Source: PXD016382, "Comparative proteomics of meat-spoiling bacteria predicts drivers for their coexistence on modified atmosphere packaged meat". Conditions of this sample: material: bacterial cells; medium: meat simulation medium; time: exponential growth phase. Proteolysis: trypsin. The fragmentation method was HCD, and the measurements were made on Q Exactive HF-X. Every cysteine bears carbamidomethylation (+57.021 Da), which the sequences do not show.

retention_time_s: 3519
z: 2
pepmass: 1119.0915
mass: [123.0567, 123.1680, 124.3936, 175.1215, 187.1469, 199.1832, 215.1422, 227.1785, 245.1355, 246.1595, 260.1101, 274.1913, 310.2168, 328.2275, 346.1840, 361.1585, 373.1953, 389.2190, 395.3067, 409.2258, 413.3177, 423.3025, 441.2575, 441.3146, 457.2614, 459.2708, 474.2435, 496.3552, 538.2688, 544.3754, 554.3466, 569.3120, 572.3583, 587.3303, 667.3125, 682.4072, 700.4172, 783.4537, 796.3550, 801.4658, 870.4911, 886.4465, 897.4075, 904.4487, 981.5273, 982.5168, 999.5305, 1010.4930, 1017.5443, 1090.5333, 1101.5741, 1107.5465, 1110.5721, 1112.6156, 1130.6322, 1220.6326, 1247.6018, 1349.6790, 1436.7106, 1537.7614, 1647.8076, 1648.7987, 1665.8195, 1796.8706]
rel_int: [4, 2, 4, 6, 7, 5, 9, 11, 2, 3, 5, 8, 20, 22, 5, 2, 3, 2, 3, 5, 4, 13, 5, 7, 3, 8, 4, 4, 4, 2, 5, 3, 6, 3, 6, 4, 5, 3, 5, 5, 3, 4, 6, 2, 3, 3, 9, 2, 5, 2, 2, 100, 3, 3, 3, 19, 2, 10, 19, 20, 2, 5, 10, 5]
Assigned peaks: 175.1215 y1+ +R; 246.1595 y2+ +A; 409.2258 y3+ +Y; 538.2688 y4+ +E; 667.3125 y5+ +E; 796.3550 y6+ +E; 897.4075 y7+ +T; 1010.4930 y8+ +L; 1107.5465 y9+ +P; 1220.6326 y10+ +I; 1349.6790 y11+ +E; 1436.7106 y12+ +S; 1537.7614 y13+ +T; 1665.8195 y14+ +Q; 1796.8706 y15+ +M; 227.1785 b2+ +LL; 328.2275 b3+ +T; 441.3146 b4+ +L; 572.3583 b5+ +M; 700.4172 b6+ +Q; 801.4658 b7+ +T; 1017.5443 b9+ +SE; 1130.6322 b10+ +I; 1647.8076 y14-H2O+; 1648.7987 y14-NH3+; 310.2168 b3-H2O+; 423.3025 b4-H2O+; 554.3466 b5-H2O+; 682.4072 b6-H2O+; 783.4537 b7-H2O+; 870.4911 b8-H2O+; 999.5305 b9-H2O+; 1112.6156 b10-H2O+; 199.1832 a2+; 413.3177 a4+; 1110.5721 parent-NH3++; 187.1469 LT-CO internal; 215.1422 LT internal; 245.1355 LM internal; 260.1101 MQ internal; 346.1840 TLM internal; 361.1585 MQT internal; 373.1953 LMQ internal; 459.2708 LTLM internal; 474.2435 TLMQ internal
Peptide call: LLTLMQTSEIPLTEEEYAR (prob. 0.99)
Formula: C98H161N23O34S | Theoretical neutral mass: 2236.1297 Da | Mass error: +17.3 ppm | Share of listed intensity explained: 87% | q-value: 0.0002 | Taxon: Brochothrix thermosphacta | Precursor neutral mass: 2236.168 Da